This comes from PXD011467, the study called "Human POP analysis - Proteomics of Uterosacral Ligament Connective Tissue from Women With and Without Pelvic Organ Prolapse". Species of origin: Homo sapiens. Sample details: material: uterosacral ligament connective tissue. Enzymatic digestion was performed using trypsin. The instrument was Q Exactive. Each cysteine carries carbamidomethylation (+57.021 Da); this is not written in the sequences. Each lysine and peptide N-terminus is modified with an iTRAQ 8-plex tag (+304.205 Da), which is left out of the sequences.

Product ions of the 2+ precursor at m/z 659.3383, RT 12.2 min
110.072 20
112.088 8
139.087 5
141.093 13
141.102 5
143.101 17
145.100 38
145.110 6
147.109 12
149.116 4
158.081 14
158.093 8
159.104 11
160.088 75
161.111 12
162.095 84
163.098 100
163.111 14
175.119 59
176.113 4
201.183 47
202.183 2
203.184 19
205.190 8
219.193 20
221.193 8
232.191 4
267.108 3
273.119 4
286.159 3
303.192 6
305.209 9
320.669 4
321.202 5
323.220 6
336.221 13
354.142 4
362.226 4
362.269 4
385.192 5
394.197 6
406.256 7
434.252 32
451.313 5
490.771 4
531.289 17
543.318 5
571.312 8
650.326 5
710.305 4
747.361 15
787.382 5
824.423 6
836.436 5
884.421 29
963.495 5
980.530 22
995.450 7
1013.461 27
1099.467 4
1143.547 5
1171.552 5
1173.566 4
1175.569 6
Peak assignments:
175.119: y1 +R
531.289: y4 +LQD
747.361: y6 +SE
884.421: y7 +H
434.252: b1 +E
571.312: b2 +H
787.382: b4 +SE
394.197: b4^2
1143.547: b7 +LQD
158.093: y1-17
273.119: y2-17
385.192: b4-18^2
406.256: a1
543.318: a2
650.326: precursor-18^2
354.142: HSE internal
110.072: imm(H)
112.088: imm(R-17)
305.209: cleaved tag
Assignment: EHSELQDR
Assignment confidence: 95%
Matched intensity: 27%; Source protein: B-cell receptor-associated protein 29 (BCAP29, Q9UHQ4); Organism: Homo sapiens; Order not fixed by the main ion series: S3-E4, L5-D7